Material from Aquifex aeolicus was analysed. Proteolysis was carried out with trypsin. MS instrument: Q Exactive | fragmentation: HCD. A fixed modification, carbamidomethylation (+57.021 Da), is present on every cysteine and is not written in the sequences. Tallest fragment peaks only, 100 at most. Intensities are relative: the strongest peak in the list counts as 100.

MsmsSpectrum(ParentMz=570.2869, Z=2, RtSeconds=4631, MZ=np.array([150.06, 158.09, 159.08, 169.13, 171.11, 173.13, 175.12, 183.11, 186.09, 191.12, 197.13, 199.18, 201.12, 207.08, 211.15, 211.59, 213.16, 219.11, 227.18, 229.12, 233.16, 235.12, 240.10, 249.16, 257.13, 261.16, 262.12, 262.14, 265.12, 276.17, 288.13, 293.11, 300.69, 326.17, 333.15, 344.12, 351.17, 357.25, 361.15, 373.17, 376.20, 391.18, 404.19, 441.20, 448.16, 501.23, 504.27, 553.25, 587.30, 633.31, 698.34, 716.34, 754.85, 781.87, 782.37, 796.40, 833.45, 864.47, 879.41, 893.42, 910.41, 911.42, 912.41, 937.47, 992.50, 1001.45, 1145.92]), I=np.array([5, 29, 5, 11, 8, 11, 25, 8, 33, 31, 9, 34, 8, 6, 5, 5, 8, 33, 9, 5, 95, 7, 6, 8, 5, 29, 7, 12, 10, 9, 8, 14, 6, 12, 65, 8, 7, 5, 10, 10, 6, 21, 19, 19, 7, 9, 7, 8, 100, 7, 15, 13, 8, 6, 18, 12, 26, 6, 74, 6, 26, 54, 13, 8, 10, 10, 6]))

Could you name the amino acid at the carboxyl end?
Lysine, written K.

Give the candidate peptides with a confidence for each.
* FLYEPVEDK (confident)

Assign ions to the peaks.
233.16	a2
261.16	b2
262.14	y2
326.17	int(EPV)
373.17	y3-H2O
391.18	y3
441.20	int(PVED)
587.30	y5
698.34	y6-H2O
716.34	y6
879.41	y7
992.50	y8

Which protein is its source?
Glutamate synthase [NADPH] large chain (gltB, O67512), residues 85 to 93.

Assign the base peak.
mz=587.30; ion=y5; description=the last 5 residues (PVEDK), charge 1+

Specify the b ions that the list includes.
b2.

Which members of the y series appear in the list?
y2, y3, y5, y6, y7 and y8.